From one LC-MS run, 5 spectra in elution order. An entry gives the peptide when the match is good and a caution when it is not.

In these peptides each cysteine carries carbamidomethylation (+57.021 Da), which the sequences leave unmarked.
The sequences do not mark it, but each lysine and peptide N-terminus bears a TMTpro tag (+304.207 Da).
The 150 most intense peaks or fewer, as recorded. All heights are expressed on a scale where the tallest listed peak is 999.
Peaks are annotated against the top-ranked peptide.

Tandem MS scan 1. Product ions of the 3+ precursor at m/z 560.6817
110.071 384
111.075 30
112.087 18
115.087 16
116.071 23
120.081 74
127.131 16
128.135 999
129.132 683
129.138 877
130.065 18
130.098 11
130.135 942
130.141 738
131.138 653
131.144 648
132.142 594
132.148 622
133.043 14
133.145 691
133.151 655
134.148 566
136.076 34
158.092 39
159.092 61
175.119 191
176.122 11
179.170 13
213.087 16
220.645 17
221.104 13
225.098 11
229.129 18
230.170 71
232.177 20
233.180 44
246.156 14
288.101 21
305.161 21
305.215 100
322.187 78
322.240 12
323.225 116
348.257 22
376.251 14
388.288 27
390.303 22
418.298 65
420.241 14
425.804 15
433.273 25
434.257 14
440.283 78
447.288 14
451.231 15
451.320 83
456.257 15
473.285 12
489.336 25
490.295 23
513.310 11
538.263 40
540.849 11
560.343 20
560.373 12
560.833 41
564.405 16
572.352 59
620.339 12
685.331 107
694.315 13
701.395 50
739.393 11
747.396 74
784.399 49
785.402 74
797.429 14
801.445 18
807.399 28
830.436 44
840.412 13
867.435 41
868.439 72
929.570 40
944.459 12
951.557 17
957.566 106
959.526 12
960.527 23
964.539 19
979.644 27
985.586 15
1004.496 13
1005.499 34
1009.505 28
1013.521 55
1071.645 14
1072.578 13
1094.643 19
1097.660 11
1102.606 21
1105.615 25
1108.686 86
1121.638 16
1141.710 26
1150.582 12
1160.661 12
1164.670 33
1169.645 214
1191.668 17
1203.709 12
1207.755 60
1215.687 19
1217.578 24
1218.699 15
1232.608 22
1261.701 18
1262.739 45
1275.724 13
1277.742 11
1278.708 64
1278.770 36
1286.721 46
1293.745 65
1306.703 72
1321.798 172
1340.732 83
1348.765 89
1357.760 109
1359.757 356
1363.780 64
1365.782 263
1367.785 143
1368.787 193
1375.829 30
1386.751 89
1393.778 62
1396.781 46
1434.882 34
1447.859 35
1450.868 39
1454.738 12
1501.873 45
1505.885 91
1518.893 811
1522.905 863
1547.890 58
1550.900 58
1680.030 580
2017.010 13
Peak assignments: y1 at 175.12, y2 at 246.16, y4 at 473.29, y5 at 572.35, y6 at 701.40, y7 at 830.44, y8 at 1262.74, b1 at 418.30, b2^2 at 425.80, b3 at 979.64, b4 at 1108.69, b5 at 1207.76, b6 at 1321.80, b7 at 1434.88, y1-NH3 at 158.09, y2-NH3 at 229.13, y4-NH3 at 456.26, a1 at 390.30, prec at 1680.03, imm. R-NH3 at 112.09, whole tag at 305.22, reporter ion at 127.13, reporter ion at 128.14, reporter ion at 129.13, reporter ion at 129.14, reporter ion at 130.14, reporter ion at 130.14, reporter ion at 131.14, reporter ion at 131.14, reporter ion at 132.14, reporter ion at 132.15, reporter ion at 133.15, reporter ion at 133.15, reporter ion at 134.15, y1+i at 176.12
Putative peptide: LKEEVNIAR [0.90]

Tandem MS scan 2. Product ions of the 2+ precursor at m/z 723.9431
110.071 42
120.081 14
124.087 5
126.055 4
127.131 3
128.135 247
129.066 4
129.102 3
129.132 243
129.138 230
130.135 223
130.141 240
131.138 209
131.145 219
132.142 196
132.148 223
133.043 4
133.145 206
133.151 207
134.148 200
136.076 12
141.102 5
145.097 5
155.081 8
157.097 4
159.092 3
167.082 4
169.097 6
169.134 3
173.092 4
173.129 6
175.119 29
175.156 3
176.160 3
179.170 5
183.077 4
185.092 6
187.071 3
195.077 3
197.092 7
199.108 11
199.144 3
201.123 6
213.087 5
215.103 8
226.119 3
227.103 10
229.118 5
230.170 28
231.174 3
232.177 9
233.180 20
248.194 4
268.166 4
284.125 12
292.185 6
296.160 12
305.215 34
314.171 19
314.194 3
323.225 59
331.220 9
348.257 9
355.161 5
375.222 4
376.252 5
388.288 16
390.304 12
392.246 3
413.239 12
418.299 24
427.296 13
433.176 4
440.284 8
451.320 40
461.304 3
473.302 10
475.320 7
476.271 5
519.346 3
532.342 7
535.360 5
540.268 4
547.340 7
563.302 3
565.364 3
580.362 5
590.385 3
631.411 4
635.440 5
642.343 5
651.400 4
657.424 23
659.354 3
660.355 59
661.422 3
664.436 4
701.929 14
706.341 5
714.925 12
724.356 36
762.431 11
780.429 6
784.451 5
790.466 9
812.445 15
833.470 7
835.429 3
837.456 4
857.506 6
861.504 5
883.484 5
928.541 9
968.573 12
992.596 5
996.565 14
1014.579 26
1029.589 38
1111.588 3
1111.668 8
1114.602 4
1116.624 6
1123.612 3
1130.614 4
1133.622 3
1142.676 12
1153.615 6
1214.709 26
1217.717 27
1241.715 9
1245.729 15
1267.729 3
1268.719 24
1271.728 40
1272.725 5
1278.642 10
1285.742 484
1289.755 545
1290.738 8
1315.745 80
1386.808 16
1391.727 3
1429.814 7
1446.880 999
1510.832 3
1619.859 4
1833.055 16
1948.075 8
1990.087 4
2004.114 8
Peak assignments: y1 at 451.32, y3 at 635.44, y5 at 857.51, y6 at 928.54, y7 at 1029.59, b1 at 418.30, b2 at 519.35, b3 at 590.39, b4 at 661.42, b5 at 812.45, b6 at 883.48, b7 at 996.57, a1 at 390.30, a5 at 784.45, a7 at 968.57, prec at 1446.88, whole tag at 305.22, reporter ion at 127.13, reporter ion at 128.14, reporter ion at 129.13, reporter ion at 129.14, reporter ion at 130.14, reporter ion at 130.14, reporter ion at 131.14, reporter ion at 131.15, reporter ion at 132.14, reporter ion at 132.15, reporter ion at 133.15, reporter ion at 133.15, reporter ion at 134.15
Putative peptide: ITAAEALK and a sodium ion in place of a proton (+21.982 Da), position not fixed by the fragments [0.35]

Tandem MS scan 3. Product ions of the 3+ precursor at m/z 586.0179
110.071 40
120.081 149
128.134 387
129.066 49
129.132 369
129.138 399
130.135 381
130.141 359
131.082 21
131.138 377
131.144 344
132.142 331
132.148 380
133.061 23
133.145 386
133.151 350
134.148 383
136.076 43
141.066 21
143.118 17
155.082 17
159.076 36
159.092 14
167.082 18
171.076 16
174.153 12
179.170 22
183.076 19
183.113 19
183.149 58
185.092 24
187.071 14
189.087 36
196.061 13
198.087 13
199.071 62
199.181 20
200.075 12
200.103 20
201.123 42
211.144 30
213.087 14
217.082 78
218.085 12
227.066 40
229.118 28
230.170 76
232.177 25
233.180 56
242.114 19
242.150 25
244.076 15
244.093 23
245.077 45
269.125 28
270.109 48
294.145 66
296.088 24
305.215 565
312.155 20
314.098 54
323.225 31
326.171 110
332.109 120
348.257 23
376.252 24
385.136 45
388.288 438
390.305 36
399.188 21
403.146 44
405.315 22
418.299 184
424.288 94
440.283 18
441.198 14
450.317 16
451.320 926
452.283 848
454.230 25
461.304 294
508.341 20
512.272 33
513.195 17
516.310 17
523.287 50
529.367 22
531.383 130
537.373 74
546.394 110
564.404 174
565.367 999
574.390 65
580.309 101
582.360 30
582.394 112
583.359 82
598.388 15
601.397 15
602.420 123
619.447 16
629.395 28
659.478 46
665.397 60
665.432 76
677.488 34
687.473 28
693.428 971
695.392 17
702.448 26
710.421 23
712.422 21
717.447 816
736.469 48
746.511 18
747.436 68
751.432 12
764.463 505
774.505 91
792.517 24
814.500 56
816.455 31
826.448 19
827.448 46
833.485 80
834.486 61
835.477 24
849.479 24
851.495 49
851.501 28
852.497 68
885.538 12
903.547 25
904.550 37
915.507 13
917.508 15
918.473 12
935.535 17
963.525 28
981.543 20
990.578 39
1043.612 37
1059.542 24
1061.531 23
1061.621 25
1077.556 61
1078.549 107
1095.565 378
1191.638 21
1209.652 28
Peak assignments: y1 at 451.32, y2 at 582.36, b1 at 418.30, b2 at 574.39, b3 at 687.47, b4 at 774.51, b5 at 903.55, b5^2 at 452.28, y4-H2O at 835.48, b5-H2O at 885.54, a1 at 390.31, a2 at 546.39, a3 at 659.48, a4 at 746.51, whole tag at 305.22, reporter ion at 128.13, reporter ion at 129.13, reporter ion at 129.14, reporter ion at 130.14, reporter ion at 130.14, reporter ion at 131.14, reporter ion at 131.14, reporter ion at 132.14, reporter ion at 132.15, reporter ion at 133.15, reporter ion at 133.15, reporter ion at 134.15
Putative peptide: LRLSERN(deam)MK [0.60]; or LRLSERNMK isolated at M+1 [0.30]

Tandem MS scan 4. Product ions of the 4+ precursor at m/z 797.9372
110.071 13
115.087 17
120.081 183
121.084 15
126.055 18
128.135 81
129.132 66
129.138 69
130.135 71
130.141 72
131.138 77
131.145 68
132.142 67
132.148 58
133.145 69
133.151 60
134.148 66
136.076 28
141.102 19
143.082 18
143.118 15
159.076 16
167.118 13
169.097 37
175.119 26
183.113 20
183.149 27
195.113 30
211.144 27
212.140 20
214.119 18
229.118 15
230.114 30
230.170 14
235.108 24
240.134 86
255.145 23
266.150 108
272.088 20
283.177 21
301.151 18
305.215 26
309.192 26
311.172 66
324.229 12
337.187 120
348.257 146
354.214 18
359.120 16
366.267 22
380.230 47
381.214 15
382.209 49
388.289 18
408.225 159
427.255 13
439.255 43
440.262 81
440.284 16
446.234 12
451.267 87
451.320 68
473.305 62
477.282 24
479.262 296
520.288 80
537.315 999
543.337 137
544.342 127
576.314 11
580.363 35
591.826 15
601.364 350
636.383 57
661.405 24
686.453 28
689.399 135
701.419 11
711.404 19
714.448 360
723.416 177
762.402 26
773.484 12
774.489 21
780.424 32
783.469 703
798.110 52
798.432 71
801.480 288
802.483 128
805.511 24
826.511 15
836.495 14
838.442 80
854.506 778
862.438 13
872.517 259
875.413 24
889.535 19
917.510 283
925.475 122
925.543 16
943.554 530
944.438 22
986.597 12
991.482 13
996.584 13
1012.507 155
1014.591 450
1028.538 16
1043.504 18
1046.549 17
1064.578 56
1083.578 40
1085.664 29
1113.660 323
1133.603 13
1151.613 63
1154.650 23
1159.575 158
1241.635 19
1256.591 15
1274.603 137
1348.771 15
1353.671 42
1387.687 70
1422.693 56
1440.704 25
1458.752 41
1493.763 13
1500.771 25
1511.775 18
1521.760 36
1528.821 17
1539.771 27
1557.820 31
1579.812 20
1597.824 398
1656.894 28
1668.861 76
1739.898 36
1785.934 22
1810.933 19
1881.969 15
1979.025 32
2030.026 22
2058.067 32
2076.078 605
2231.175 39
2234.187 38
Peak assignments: y1 at 175.12, y4 at 440.26, y5 at 537.32, y6 at 636.38, y7 at 723.42, y8 at 838.44, y9 at 925.48, y10 at 1012.51, y11 at 1159.58, y12 at 1274.60, y13 at 1387.69, y14 at 1500.77, y15 at 1597.82, y16 at 1668.86, y17 at 1739.90, y18 at 1810.93, y19 at 1881.97, y20 at 1979.03, y21 at 2076.08, b2 at 473.31, b4 at 601.36, b5 at 714.45, b6 at 801.48, b7 at 872.52, b8 at 943.55, b9 at 1014.59, b10 at 1113.66, y2-NH3 at 255.15, y5-NH3 at 520.29, y12-H2O at 1256.59, y15-H2O at 1579.81, y21-H2O at 2058.07, b6-H2O at 783.47, b7-H2O at 854.51, b8-H2O at 925.54, b9-H2O at 996.58, a5 at 686.45, a6 at 773.48, a9 at 986.60, a10 at 1085.66, int(AA-CO) at 115.09, int(PA-CO) at 141.10, int(AA) at 143.08, int(SA) at 159.08, int(PP-CO) at 167.12, int(PA) at 169.10, int(PL-CO) at 183.15, int(PP) at 195.11, int(PL) at 211.14, int(AAA) at 214.12, int(LD) at 229.12, int(SAA) at 230.11, int(FS) at 235.11, int(PAA) at 240.13, int(PPA) at 266.15, int(SAAA) at 301.15, int(PAAA) at 311.17, int(PLL) at 324.23, int(PPAA) at 337.19, int(SVPP) at 381.21, int(PAAAA) at 382.21, int(PPAAA) at 408.23, int(PLLD) at 439.26, int(PPAAAA) at 479.26, imm. F at 120.08, whole tag at 305.22, reporter ion at 128.14, reporter ion at 129.13, reporter ion at 129.14, reporter ion at 130.14, reporter ion at 130.14, reporter ion at 131.14, reporter ion at 131.15, reporter ion at 132.14, reporter ion at 132.15, reporter ion at 133.15, reporter ion at 133.15, reporter ion at 134.15, imm. F+i at 121.08, b6+i at 802.48
Putative peptide: PAAGLSAAAVPPAAAAPLLDFSSDSVPPAPR [0.99]

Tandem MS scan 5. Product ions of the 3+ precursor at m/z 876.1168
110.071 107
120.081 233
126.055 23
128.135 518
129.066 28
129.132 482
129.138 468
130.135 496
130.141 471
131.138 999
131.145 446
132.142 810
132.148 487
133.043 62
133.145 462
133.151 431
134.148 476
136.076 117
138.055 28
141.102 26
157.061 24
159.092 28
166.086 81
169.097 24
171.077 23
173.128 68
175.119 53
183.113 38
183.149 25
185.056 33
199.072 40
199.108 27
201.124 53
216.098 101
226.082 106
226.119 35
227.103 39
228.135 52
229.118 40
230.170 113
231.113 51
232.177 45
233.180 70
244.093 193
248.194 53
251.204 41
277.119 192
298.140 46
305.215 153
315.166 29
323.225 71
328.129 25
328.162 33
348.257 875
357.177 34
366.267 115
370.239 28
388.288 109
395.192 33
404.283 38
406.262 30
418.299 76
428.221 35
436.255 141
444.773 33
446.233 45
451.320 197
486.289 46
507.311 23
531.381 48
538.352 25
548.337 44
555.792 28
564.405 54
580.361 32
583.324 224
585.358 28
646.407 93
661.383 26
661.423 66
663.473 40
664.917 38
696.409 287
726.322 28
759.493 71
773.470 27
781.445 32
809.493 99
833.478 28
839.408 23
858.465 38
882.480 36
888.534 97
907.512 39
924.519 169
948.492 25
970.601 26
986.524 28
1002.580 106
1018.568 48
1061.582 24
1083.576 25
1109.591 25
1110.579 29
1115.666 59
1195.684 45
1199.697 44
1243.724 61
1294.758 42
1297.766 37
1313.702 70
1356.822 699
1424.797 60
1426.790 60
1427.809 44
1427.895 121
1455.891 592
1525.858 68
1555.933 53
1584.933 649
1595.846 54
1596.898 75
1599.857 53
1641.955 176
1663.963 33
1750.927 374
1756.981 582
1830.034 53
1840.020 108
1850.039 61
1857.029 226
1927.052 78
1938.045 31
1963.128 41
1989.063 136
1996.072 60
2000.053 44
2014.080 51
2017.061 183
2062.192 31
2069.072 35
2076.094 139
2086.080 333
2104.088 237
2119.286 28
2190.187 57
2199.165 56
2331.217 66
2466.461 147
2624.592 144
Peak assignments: y1 at 166.09, b1 at 436.26, b2 at 583.32, b3 at 696.41, b4 at 809.49, b5 at 924.52, b6 at 1356.82, b7 at 1455.89, b8 at 1584.93, b9 at 1641.96, b10 at 1756.98, b14^2 at 1109.59, y2-H2O at 277.12, b11-H2O at 1840.02, b12-H2O at 2000.05, a7 at 1427.90, int(SLN) at 315.17, int(LNE) at 357.18, int(LDK) at 661.42, imm. F at 120.08, imm. C(cam) at 133.04, whole tag at 305.22, reporter ion at 128.14, reporter ion at 129.13, reporter ion at 129.14, reporter ion at 130.14, reporter ion at 130.14, reporter ion at 131.14, reporter ion at 131.15, reporter ion at 132.14, reporter ion at 132.15, reporter ion at 133.15, reporter ion at 133.15, reporter ion at 134.15
Putative peptide: MFILDKVEGDTCSLNEF [0.99]

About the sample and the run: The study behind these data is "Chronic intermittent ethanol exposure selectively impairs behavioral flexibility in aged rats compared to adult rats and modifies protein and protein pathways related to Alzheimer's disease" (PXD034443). The sample originates from Rattus norvegicus. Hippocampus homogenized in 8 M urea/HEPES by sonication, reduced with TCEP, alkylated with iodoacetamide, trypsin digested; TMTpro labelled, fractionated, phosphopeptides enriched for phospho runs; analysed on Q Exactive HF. Conditions of this sample: material: hippocampus; time: aged (70 weeks old at start); tmt mix: ethanol gavage and water gavage rats; fraction: 7. Digestion enzyme: trypsin. MS instrument: Q Exactive HF.